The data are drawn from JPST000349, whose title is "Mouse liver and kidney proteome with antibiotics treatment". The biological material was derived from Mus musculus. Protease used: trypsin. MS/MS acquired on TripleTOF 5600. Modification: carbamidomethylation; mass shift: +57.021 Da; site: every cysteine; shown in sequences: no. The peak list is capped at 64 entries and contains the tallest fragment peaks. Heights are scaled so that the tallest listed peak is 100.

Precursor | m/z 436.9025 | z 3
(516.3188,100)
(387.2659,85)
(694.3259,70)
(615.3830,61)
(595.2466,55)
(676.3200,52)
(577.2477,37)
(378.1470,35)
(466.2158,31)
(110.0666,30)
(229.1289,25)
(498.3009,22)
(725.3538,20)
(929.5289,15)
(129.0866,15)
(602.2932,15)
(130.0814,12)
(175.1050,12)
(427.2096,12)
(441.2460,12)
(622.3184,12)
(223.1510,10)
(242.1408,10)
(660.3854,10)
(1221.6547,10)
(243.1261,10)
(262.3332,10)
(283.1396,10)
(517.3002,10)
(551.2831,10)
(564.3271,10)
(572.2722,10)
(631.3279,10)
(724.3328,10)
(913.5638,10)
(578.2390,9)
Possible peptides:
1. EEHAQVVELVR [secure, 99%]
Mods: none
Calculated monoisotopic mass: 1307.6834 Da
Precursor mass error: +1.8 ppm
Bonds covered: 5 of 10
Source protein: Na(+)/H(+) exchange regulatory cofactor NHE-RF3 (Pdzk1, Q9JIL4)
Residues: 66-76
Taxon: Mus musculus
Neutral mass: 1307.686 Da
Order not fixed by the main ion series: E1-H3, A4-Q5, L9-R11
Peaks accounted for: {"129.0866": "y2-NH3(2+)", "378.1470": "b3-H2O", "387.2659": "y3", "498.3009": "y4-H2O", "516.3188": "y4", "517.3002": "y9-NH3(2+)", "577.2477": "b5-H2O", "595.2466": "b5", "615.3830": "y5", "676.3200": "b6-H2O", "694.3259": "b6", "913.5638": "y8"}